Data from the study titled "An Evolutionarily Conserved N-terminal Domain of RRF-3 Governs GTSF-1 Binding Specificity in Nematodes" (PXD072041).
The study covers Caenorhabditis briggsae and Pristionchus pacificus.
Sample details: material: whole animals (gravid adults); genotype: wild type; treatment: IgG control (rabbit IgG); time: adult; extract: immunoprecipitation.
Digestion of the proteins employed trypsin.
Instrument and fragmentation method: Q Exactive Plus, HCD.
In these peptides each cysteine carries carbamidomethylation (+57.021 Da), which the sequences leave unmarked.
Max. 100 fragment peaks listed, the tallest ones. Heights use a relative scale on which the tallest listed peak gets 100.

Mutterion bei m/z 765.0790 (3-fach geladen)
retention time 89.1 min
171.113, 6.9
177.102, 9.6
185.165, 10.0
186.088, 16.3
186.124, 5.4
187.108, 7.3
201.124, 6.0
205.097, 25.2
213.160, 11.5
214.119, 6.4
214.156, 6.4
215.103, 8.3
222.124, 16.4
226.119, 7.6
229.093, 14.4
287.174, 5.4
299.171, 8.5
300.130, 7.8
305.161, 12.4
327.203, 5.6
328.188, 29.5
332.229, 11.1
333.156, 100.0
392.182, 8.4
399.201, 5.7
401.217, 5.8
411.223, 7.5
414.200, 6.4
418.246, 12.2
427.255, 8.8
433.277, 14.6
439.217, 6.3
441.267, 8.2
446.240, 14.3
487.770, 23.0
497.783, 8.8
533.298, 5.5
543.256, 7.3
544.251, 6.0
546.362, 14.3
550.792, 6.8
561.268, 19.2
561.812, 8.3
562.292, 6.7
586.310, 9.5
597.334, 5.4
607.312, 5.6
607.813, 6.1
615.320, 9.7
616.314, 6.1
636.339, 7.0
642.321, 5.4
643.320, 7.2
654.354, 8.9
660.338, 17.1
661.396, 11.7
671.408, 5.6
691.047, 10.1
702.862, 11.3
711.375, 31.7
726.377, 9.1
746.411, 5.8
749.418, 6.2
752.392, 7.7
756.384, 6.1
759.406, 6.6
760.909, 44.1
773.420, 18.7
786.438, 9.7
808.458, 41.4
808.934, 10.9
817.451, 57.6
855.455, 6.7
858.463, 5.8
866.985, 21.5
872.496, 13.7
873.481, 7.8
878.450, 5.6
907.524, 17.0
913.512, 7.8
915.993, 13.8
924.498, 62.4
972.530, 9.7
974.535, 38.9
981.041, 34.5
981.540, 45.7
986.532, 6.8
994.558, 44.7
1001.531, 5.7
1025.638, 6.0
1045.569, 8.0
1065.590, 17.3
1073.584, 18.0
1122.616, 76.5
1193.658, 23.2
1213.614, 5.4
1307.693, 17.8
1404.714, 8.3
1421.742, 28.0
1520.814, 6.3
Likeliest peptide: FGQLDVLVNNAGASVFDLTGKK [secure]
Modified residues: none; Intensity explained: 79%; Protein: Dhs-14 (WBGene00103819, A0A2A6BT38); Location: 84-105; Taxon: Pristionchus pacificus; Neutral mass: 2292.215 Da
Explained peaks:
333.156 → b3
1122.616 → y11
924.498 → y18++
817.451 → y16++
981.540 → y19++ iso1
994.558 → y9
760.909 → y15++
808.458 → y7
981.041 → y19++
711.375 → y14++
328.188 → LDV internal
1421.742 → y14
205.097 → b2
1193.658 → y12
866.985 → y17++
561.268 → b5
773.420 → b7
1073.584 → y21++
1307.693 → y13
1065.590 → y10
660.338 → b6
907.524 → y8
186.088 → GQ internal
433.277 → y4
229.093 → NN internal
546.362 → y5
446.240 → b4
915.993 → y18-NH3++
872.496 → b8
305.161 → a3
418.246 → a4
661.396 → y6
213.160 → VL internal
702.862 → y14-NH3++
332.229 → y3
808.934 → y16-NH3++
185.165 → VL-CO internal
972.530 → y19-NH3++
177.102 → a2
654.354 → y13++
427.255 → DVLV internal
497.783 → y9++
299.171 → GQL internal
561.812 → y11++
215.103 → DV internal
1404.714 → y14-NH3
300.130 → NNA internal
752.392 → y15-NH3++
543.256 → b5-H2O
187.108 → SV internal
986.532 → b9
855.455 → b8-NH3
759.406 → parent-NH3+++
414.200 → GQLD internal
214.119 → VN internal
1520.814 → y15
858.463 → y17-NH3++
399.201 → VNNA internal
327.203 → LVN internal
533.298 → y10++
642.321 → b6-H2O
287.174 → TGK internal
186.124 → GK internal
597.334 → y12++